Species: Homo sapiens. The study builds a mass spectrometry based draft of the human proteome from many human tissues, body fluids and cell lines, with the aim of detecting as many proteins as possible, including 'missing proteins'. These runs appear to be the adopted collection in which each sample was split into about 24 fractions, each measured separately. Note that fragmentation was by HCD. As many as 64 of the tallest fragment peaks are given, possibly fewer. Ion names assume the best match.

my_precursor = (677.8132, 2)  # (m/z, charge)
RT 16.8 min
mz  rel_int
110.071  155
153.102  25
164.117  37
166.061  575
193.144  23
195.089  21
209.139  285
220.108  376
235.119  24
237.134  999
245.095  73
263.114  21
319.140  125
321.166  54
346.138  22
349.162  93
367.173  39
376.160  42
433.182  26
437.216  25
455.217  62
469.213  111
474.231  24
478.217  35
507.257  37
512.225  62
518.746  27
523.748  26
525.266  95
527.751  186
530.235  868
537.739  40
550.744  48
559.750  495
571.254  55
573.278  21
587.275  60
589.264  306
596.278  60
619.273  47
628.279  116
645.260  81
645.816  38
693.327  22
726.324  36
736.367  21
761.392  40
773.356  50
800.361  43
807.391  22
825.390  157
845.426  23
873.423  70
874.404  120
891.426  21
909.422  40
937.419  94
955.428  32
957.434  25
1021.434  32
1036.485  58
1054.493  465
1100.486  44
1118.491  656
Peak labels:
110.071 → imm. H
195.089 → int GH
209.139 → a2+
235.119 → int HP
237.134 → b2+
245.095 → int PM[Oxidation]
319.140 → y2+
349.162 → int PGGH
376.160 → y3+
433.182 → y4+
518.746 → b10++
527.751 → y10-CH4SO++
530.235 → y5+
550.744 → y10-H2O++
559.750 → y10++
587.275 → b11++
589.264 → int PM[Oxidation]TKD
596.278 → y11-CH4SO++
619.273 → y11-H2O++
628.279 → y11++
645.260 → y6+
645.816 → precursor-CH4SO++
761.392 → b7-CH4SO+
773.356 → y7+
825.390 → b7+
874.404 → y8+
957.434 → y9-CH4SO+
1021.434 → y9+
1036.485 → b10+
1054.493 → y10-CH4SO+
1100.486 → y10-H2O+
1118.491 → y10+
Rank 1: VHPM[Oxidation]TKDPGGHY
Probability: 0.99
Mods: oxidation on M4; Molecular formula: C59H87N17O18S; Calculated monoisotopic mass: 1353.6136 Da; Mass error: -1.3 ppm; From protein: Alanine--glyoxylate aminotransferase (AGXT, P21549); Taxon: Homo sapiens; Neutral mass: 1353.612 Da